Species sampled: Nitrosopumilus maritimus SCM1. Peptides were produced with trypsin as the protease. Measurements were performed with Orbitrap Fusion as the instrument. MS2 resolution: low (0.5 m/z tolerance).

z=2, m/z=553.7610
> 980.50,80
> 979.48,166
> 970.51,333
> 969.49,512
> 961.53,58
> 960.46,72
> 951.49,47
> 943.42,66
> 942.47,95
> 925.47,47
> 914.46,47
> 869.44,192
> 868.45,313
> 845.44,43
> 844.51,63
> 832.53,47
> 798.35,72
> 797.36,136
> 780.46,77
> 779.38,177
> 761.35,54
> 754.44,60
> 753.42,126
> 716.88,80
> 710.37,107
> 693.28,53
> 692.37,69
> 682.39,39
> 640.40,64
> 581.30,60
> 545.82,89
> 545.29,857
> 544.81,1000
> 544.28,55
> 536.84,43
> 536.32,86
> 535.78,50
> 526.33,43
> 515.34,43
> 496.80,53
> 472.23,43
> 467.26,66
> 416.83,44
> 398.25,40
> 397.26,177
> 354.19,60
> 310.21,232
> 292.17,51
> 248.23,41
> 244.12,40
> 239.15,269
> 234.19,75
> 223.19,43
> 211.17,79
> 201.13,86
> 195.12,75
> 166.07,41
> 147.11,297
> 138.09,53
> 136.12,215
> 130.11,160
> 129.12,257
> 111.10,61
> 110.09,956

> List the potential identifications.
  HTDINESYK | firm, 99%

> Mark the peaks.
129.12,y1-H2O
136.12,immonium Y
147.11,y1
211.17,a2
239.15,b2
292.17,y2-H2O
310.21,y2
354.19,b3
397.26,y3
398.25,y3 isotope
467.26,b4
526.33,y4
544.81,precursor-H2O^2
581.30,b5
640.40,y5
682.39,a6
692.37,b6-H2O
710.37,b6
753.42,y6
754.44,y6 isotope
779.38,b7-H2O
797.36,b7
798.35,b7 isotope
868.45,y7
869.44,y7 isotope
942.47,b8-H2O
951.49,y8-H2O
960.46,b8
969.49,y8
970.51,y8 isotope

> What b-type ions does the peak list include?
b2, b3, b4, b5, b6, b7 and b8.

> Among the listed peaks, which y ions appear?
y1, y2, y3, y4, y5, y6, y7 and y8.

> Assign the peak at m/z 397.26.
It is y3 at m/z 397.26: the last 3 residues (SYK), charge 1+.